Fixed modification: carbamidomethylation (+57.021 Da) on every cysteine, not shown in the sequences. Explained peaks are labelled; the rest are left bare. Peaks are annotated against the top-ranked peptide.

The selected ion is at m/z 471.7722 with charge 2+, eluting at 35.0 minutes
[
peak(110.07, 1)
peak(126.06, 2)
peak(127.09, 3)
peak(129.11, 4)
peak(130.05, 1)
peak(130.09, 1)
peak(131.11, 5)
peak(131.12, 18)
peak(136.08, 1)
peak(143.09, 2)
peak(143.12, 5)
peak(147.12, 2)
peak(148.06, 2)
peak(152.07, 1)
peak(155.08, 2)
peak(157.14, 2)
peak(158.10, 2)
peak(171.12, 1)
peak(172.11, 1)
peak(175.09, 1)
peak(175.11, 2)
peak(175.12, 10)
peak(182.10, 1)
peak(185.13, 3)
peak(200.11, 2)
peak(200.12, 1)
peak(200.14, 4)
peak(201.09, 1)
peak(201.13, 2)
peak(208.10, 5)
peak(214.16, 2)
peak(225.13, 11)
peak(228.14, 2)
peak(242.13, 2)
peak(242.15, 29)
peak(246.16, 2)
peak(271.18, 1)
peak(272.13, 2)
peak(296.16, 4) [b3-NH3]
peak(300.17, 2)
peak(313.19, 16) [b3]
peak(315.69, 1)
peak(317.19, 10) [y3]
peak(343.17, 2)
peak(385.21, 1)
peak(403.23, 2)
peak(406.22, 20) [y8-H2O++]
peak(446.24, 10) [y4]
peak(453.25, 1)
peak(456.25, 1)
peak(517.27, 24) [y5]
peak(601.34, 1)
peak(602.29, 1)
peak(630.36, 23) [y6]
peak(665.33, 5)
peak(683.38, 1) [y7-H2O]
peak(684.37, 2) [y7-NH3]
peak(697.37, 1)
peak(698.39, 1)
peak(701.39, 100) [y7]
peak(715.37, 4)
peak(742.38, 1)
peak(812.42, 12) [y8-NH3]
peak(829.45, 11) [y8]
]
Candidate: IQALAEAAR (prob. 99%)
Mods: none
Calculated mass: 941.5294 Da
Backbone bonds with an ion: 6 of 8
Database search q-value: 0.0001
Neutral mass: 941.530 Da
Order not shown by the fragments: A7-R9

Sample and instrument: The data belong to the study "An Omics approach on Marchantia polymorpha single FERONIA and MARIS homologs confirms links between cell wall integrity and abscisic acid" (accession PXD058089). Sample species: Marchantia polymorpha. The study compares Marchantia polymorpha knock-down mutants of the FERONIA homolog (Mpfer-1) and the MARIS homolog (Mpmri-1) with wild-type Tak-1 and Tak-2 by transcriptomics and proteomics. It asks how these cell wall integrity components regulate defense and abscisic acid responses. Sample conditions: run type: fraction series; material: thallus with rhizoids; pooled conditions: Tak-1, Tak-2, Mpfer-1, Mpmri-1; extract: strong cation exchange fractionation; fraction: SCX fraction 7. Cleavage enzyme: trypsin. Recorded with HCD fragmentation (instrument: Q Exactive Plus).